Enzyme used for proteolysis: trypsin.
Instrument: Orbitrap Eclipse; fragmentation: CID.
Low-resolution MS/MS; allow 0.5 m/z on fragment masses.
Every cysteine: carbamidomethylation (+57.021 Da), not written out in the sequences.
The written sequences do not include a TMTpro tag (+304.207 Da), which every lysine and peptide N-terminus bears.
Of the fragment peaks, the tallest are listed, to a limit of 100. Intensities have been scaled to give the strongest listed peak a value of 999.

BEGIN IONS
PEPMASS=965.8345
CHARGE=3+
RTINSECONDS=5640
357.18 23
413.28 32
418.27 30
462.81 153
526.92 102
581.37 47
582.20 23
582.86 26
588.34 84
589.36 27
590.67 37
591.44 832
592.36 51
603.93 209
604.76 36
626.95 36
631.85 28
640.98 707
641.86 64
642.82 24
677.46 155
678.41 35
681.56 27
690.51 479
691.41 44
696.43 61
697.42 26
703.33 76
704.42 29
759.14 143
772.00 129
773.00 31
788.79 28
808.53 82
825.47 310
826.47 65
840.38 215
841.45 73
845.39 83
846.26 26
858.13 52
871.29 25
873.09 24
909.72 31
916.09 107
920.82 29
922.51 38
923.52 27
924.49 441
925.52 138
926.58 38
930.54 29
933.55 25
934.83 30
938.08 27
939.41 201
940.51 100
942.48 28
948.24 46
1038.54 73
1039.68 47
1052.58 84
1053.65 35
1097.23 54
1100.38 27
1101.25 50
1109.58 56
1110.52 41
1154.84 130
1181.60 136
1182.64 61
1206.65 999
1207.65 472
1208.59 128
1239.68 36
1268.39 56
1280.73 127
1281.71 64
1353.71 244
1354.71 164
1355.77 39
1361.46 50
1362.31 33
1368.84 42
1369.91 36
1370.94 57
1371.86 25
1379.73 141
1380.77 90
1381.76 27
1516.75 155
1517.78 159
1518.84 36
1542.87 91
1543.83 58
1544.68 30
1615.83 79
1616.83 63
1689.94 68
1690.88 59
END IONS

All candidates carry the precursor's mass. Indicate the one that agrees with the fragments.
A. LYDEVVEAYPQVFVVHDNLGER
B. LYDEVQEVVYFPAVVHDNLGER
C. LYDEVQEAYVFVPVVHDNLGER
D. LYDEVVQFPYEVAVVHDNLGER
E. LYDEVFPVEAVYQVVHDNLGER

B
Compare the matched b and y ions: 17 for A, 33 for B, 22 for C, 20 for D and 16 for E.

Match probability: 99%
Annotation:
b1: 418.27
b5++: 462.81
b6++: 526.92
b2: 581.37
b2 isotope: 582.20
y5: 588.34
y5 isotope: 589.36
b7++: 591.44
y11++: 603.93
b8++: 640.98
y12++: 677.46
b9++: 690.51
b3: 696.43
b3 isotope: 697.42
y6: 703.33
y6 isotope: 704.42
y13++: 759.14
b10++: 772.00
y14++: 808.53
b4: 825.47
b4 isotope: 826.47
y7: 840.38
y7 isotope: 841.45
b11++: 845.39
y15++: 858.13
b5: 924.49
b5 isotope: 925.52
y8: 939.41
y8 isotope: 940.51
y9: 1038.54
y9 isotope: 1039.68
b6: 1052.58
b6 isotope: 1053.65
b16++: 1097.23
y10: 1109.58
y10 isotope: 1110.52
b17++: 1154.84
b7: 1181.60
b7 isotope: 1182.64
y11: 1206.65
y11 isotope: 1207.65
y21++: 1239.68
b8: 1280.73
b8 isotope: 1281.71
y12: 1353.71
y12 isotope: 1354.71
b9: 1379.73
b9 isotope: 1380.77
y13: 1516.75
y13 isotope: 1517.78
b10: 1542.87
b10 isotope: 1543.83
y14: 1615.83
y14 isotope: 1616.83
b11: 1689.94
b11 isotope: 1690.88